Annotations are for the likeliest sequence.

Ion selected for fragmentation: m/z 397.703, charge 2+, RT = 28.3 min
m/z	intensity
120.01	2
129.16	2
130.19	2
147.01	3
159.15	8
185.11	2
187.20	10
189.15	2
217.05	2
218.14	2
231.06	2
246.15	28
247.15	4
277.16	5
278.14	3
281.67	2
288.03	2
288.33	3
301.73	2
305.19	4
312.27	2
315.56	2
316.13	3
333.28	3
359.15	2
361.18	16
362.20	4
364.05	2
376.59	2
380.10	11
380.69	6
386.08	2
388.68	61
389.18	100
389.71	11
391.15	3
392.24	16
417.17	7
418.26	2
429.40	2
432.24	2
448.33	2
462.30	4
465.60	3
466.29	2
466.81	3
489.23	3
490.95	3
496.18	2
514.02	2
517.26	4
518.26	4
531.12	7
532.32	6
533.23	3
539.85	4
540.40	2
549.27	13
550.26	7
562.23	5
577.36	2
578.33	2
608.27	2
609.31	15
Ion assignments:
- y1+, 147.01
- y2+, 246.15
- b3-NH3+, 316.13
- y3+, 361.18
- y3+ iso1, 362.20
- precursor-H2O++, 389.18
- b4-NH3+, 417.17
- b4-NH3+ iso1, 418.26
- y4+, 462.30
- b5-H2O+, 531.12
- b5+, 549.27
- y5+, 609.31
Peptide candidates:
- QGFTDVK, probability 98%
Molecular formula: C35H55N9O12
Calculated monoisotopic mass: 793.3970 Da
Precursor neutral mass: 793.391 Da
Order not shown by the fragments: Q1-G2

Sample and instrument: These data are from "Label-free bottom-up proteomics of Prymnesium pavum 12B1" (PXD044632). The sample derives from Prymnesium parvum. Recorded for this sample: strain: 12B1; material: lyophilized cell pellet; extract: tryptic peptides (urea/SDS lysate). The proteins underwent trypsin digestion. Peptides were fragmented with CID and the spectra were recorded on Orbitrap Fusion. Fragment m/z values are accurate only to about 0.5.